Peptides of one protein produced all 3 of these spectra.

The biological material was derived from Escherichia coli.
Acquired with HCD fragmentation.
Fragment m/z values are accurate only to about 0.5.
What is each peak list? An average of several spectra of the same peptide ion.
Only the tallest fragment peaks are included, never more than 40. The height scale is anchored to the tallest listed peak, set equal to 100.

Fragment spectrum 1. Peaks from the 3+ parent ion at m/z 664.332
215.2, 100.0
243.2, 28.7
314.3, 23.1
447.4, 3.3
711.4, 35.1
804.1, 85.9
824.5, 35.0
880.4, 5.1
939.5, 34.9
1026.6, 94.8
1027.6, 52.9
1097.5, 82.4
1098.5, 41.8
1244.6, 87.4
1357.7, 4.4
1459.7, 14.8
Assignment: ELAAFSQFASDL[+6.0201]DDATRK
Reliability: 99%
Peak assignments:
215.2, 100.0 = a2+
243.2, 28.7 = b2+
314.3, 23.1 = b3+
447.4, 3.3 = unassigned
711.4, 35.1 = unassigned
804.1, 85.9 = y14++
824.5, 35.0 = y7+
880.4, 5.1 = unassigned
939.5, 34.9 = y8+
1026.6, 94.8 = y9+
1027.6, 52.9 = y9+ M+1
1097.5, 82.4 = y10+
1098.5, 41.8 = y10+ M+1
1244.6, 87.4 = y11+
1357.7, 4.4 = unassigned
1459.7, 14.8 = y13+

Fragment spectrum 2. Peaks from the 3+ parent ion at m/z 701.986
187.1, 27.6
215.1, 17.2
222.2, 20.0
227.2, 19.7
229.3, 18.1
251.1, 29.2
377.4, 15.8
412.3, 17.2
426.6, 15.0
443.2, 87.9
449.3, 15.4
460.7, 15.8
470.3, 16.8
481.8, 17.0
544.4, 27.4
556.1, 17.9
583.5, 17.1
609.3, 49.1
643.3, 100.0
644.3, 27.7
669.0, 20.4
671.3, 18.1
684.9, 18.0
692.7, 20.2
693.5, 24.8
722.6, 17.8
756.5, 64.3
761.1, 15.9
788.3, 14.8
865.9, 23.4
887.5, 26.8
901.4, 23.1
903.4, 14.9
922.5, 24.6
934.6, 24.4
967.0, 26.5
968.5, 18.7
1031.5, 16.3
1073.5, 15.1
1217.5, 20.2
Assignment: IHGLADC[+45.9877]M[+15.9949]QGEMISLPGNR
Reliability: 98%
Peak assignments:
187.1, 27.6 = unassigned
215.1, 17.2 = unassigned
222.2, 20.0 = y4++
227.2, 19.7 = unassigned
229.3, 18.1 = unassigned
251.1, 29.2 = b2+
377.4, 15.8 = unassigned
412.3, 17.2 = unassigned
426.6, 15.0 = unassigned
443.2, 87.9 = y4+
449.3, 15.4 = unassigned
460.7, 15.8 = unassigned
470.3, 16.8 = unassigned
481.8, 17.0 = unassigned
544.4, 27.4 = unassigned
556.1, 17.9 = unassigned
583.5, 17.1 = unassigned
609.3, 49.1 = b11++
643.3, 100.0 = y6+
644.3, 27.7 = y6+ M+1
669.0, 20.4 = unassigned
671.3, 18.1 = unassigned
684.9, 18.0 = unassigned
692.7, 20.2 = unassigned
693.5, 24.8 = unassigned
722.6, 17.8 = unassigned
756.5, 64.3 = y7+
761.1, 15.9 = unassigned
788.3, 14.8 = unassigned
865.9, 23.4 = unassigned
887.5, 26.8 = y8+
901.4, 23.1 = unassigned
903.4, 14.9 = b8+
922.5, 24.6 = unassigned
934.6, 24.4 = unassigned
967.0, 26.5 = unassigned
968.5, 18.7 = unassigned
1031.5, 16.3 = b9+
1073.5, 15.1 = y10+
1217.5, 20.2 = b11+

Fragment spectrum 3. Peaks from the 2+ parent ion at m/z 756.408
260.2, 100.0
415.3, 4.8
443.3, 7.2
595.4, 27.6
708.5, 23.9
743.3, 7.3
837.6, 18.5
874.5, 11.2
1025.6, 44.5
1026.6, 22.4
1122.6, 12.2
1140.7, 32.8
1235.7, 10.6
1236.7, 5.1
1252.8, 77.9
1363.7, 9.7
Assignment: MQLNSTEISEL[+6.0201]IK
Reliability: 99%
Peak assignments:
260.2, 100.0 = b2+ or y2+
415.3, 4.8 = unassigned
443.3, 7.2 = unassigned
595.4, 27.6 = y5+
708.5, 23.9 = y6+
743.3, 7.3 = unassigned
837.6, 18.5 = y7+
874.5, 11.2 = unassigned
1025.6, 44.5 = y9+
1026.6, 22.4 = y9+ M+1
1122.6, 12.2 = y10-NH3+
1140.7, 32.8 = unassigned
1235.7, 10.6 = y11-NH3+
1236.7, 5.1 = y11-NH3+ M+1
1252.8, 77.9 = y11+
1363.7, 9.7 = y12-NH3+

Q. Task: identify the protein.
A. ATP synthase subunit alpha (atpA, P0ABB0).

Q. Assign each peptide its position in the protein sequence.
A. MQLNSTEISELIK (1-13), IHGLADCMQGEMISLPGNR (41-59), ELAAFSQFASDLDDATRK (402-419).

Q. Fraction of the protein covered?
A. 10% (50 of 513 residues).